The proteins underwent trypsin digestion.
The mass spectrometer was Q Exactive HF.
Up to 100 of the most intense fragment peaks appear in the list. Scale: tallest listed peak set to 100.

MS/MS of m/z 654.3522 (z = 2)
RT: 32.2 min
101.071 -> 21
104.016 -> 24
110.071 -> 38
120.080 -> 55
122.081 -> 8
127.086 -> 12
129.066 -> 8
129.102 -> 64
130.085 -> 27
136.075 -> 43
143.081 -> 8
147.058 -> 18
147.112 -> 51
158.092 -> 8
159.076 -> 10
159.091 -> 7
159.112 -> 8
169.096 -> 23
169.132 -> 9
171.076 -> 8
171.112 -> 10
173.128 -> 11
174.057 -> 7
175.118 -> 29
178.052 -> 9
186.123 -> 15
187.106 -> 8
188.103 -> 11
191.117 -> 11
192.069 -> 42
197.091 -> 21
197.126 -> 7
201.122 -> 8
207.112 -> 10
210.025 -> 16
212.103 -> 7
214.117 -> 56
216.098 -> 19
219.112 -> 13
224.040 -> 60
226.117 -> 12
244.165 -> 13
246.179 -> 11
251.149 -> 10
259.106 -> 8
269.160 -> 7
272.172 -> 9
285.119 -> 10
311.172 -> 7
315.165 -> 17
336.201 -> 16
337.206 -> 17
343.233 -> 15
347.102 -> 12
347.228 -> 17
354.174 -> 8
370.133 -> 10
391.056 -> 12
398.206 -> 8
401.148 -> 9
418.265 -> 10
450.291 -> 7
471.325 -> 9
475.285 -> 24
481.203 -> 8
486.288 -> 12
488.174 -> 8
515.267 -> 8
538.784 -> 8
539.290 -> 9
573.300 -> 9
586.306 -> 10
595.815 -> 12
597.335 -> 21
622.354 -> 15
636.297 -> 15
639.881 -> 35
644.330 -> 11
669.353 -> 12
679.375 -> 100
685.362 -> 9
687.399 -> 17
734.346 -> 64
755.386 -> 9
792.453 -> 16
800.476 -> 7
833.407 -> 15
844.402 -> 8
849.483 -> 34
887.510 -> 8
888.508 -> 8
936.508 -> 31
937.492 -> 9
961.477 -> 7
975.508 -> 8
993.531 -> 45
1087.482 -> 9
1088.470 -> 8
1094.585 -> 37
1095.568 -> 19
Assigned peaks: y1 +K 147.112 | y2 +V 246.179 | y3 +T 347.228 | y4 +A 418.265 | y5 +G 475.285 | y6 +F 622.354 | y7 +G 679.375 | y8 +I 792.453 | y9 +G 849.483 | y10 +S 936.508 | y11 +G 993.531 | y12 +T 1094.585 | b2 +VN 214.117 | b3 +T 315.165 | b9 833.407 | b11 +GA 961.477 | y1-H2O 129.102 | y1-NH3 130.085 | y11-H2O 975.508 | y12-H2O++ 538.784 | y13-H2O++ 595.815 | b2-NH3 197.091 | b4-H2O 354.174 | a2 186.123 | F immonium 120.080 | y12-H2O++ iso1 539.290
Peptide: VNTGSGIGFGATVK
ID confidence: confident, 99%
Modified residues: none
Monoisotopic mass: 1306.6881 Da
Error: +1.3 ppm
Intensity explained: 41%
Cleavages seen: 12 of 13
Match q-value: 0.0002
Residues whose order the peaks leave open: V1-N2